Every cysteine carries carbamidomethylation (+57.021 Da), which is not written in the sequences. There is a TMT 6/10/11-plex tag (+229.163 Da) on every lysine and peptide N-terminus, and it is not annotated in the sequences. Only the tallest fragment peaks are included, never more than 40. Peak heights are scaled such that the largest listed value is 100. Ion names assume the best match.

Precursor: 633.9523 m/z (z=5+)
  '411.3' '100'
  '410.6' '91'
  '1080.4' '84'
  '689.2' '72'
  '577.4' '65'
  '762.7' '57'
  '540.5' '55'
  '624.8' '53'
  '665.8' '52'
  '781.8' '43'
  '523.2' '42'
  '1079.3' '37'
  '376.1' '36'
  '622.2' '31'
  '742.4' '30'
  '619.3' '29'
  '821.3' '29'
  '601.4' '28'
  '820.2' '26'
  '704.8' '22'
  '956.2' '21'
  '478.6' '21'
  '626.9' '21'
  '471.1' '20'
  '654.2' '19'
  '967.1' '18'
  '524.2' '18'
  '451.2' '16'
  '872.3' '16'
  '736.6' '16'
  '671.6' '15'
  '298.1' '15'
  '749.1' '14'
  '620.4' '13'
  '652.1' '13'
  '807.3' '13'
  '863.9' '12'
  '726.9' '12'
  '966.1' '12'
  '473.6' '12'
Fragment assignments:
  376.1 y1 +K
  577.4 y8^2
  821.3 b10^2
Possible peptides:
1) EKIEPIDVEEGDSIVLPCNPPK: 60%
Precursor neutral mass: 3164.725 Da

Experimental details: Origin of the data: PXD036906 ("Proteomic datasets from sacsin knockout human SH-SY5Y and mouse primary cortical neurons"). Sample organism: Mus musculus. Proteolysis: trypsin. Note that fragmentation was by CID. Expect fragment mass errors of up to 0.5 m/z.